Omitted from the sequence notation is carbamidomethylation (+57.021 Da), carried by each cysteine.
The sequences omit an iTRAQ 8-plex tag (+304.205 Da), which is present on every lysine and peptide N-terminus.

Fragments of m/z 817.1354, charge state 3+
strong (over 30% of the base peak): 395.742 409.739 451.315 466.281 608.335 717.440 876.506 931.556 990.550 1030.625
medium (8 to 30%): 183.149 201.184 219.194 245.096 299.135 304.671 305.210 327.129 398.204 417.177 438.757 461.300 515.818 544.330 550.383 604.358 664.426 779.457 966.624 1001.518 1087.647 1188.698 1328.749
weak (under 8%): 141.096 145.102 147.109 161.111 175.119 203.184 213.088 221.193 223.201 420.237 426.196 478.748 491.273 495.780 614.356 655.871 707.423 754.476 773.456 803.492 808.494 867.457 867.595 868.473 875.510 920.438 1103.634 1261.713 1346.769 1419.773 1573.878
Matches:
#1 GVM[Oxidation]PILVGTGTINPDNVK 0.99
Explained intensity: 57%
Backbone bonds with an ion: 13 of 17
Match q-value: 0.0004
Taxon: Phaeodactylum tricornutum
Precursor neutral mass: 2448.384 Da
Order not fixed by the main ion series: G1-V2, P4-L6, G10-T11
Assigned peaks:
213.09,PD internal
245.10,M[Oxidation]P internal
305.21,cleaved tag
327.13,NPD internal
426.20,PDNV internal
438.76,y5++
451.32,y1
461.30,b2
495.78,y6++
550.38,y2
608.34,b3
664.43,y3
754.48,b5-CH4SO
779.46,y4
876.51,y5
931.56,b6
966.62,b7-CH4SO
990.55,y6
1030.63,b7
1087.65,b8
1103.63,y7
1188.70,b9
1261.71,y9
1328.75,b11-H2O
1346.77,b11
1419.77,y11
1573.88,b13

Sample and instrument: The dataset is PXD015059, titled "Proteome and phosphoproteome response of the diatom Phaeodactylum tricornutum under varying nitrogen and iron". The sample derives from Phaeodactylum tricornutum. Recorded for this sample: material: cells. The peptides come from proteins digested with trypsin. Acquired on LTQ Orbitrap Velos.